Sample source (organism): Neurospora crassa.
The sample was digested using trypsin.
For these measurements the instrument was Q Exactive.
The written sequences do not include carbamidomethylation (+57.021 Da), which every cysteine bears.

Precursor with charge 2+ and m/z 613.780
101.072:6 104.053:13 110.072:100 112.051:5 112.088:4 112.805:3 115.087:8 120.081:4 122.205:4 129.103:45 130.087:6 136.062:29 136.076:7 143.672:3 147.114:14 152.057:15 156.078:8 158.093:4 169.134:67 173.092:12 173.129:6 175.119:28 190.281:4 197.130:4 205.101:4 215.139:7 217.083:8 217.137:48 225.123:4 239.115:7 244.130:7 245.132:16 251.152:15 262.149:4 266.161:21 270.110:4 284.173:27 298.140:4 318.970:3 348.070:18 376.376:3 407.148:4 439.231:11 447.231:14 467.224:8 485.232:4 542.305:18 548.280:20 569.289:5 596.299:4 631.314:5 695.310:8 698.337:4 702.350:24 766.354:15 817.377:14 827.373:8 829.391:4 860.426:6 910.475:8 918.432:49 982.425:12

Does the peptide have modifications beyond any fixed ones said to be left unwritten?
Yes. Present: oxidation on M6.

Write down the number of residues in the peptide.
Length: 11 residues.

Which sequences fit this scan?
IMTDAM(ox)TGQSR
Assignment confidence: secure, 99%
Competing matches: none

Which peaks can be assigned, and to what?
101.072 = imm Q | 104.053 = imm M | 112.088 = imm R-NH3 | 158.093 = y1-NH3 | 175.119 = y1 | 217.137 = a2 | 245.132 = b2 | 262.149 = y2 | 447.231 = y4 | 548.280 = y5 | 631.314 = y6-CH4SO | 695.310 = y6 | 702.350 = y7-CH4SO | 766.354 = y7 | 817.377 = y8-CH4SO | 918.432 = y9-CH4SO | 982.425 = y9

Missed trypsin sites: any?
None.

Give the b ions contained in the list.
b2.

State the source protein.
mRNA binding post-transcriptional regulator (NCU00768, Q7SFW1), residues 168 to 178.